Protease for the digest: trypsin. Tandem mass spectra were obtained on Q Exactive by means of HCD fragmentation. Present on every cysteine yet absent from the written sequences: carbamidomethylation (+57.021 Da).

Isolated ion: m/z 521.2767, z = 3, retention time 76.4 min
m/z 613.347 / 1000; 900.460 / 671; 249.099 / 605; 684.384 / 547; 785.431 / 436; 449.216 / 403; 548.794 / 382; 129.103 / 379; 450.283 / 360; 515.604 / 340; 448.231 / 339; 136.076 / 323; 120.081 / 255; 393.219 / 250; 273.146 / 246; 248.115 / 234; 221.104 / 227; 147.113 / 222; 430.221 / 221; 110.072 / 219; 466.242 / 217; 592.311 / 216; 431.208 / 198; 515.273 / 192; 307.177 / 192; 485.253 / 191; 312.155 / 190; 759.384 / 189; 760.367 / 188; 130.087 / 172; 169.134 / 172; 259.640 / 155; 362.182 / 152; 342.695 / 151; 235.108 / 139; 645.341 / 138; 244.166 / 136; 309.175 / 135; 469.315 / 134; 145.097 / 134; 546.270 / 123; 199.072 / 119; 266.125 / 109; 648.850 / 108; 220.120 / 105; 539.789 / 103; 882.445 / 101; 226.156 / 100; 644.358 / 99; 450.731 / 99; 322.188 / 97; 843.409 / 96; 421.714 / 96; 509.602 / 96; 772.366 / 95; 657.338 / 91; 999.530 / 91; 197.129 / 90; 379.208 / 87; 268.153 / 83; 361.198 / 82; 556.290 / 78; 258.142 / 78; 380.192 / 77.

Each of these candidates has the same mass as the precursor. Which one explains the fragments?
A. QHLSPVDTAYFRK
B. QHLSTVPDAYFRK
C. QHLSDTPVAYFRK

A - QHLSPVDTAYFRK.

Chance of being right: 99%
Ions assigned: 110.072 is H immonium, 120.081 is F immonium, 129.103 is y1-H2O, 130.087 is y1-NH3, 136.076 is Y immonium, 147.113 is y1, 169.134 is PV-CO internal, 197.129 is PV internal, 235.108 is AY internal, 248.115 is b2-H2O, 249.099 is b2-NH3, 266.125 is b2, 273.146 is b5-H2O^2, 307.177 is y4^2, 312.155 is PVD internal, 342.695 is y5^2, 361.198 is b3-H2O, 362.182 is b3-NH3, 379.208 is b3, 380.192 is b7-H2O^2, 393.219 is y6^2, 431.208 is b8-NH3^2, 448.231 is b4-H2O, 449.216 is b4-NH3, 450.283 is y3, 450.731 is y7^2, 466.242 is b4, 515.273 is parent-H2O^3, 515.604 is parent-NH3^3, 539.789 is y9-H2O^2, 546.270 is b5-NH3, 548.794 is y9^2, 592.311 is y10^2, 613.347 is y4, 644.358 is b6-H2O, 645.341 is b6-NH3, 648.850 is y11^2, 684.384 is y5, 759.384 is b7-H2O, 760.367 is b7-NH3, 785.431 is y6, 882.445 is y7-H2O, 900.460 is y7, 999.530 is y8